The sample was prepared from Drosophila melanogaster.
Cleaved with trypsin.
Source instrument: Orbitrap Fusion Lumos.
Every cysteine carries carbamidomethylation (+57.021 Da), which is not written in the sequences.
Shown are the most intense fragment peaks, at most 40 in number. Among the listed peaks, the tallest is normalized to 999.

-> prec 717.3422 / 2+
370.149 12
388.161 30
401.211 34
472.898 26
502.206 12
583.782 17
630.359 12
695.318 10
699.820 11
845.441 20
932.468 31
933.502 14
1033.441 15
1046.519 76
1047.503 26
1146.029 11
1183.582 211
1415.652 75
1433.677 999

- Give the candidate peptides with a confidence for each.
  SYHNSSQTKPER (prob. 99%)

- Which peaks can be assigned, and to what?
  370.149 is b3-H2O | 388.161 is b3 | 401.211 is y3 | 502.206 is b4 | 583.782 is y10-NH3++ | 630.359 is y5 | 845.441 is y7 | 932.468 is y8 | 1046.519 is y9 | 1183.582 is y10 | 1433.677 is precursor

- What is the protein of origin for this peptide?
  T-complex protein 1 subunit alpha (CCT1, P12613), residues 472 to 483.

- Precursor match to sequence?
  Theoretical m/z 717.3420; mass error +0.2 ppm.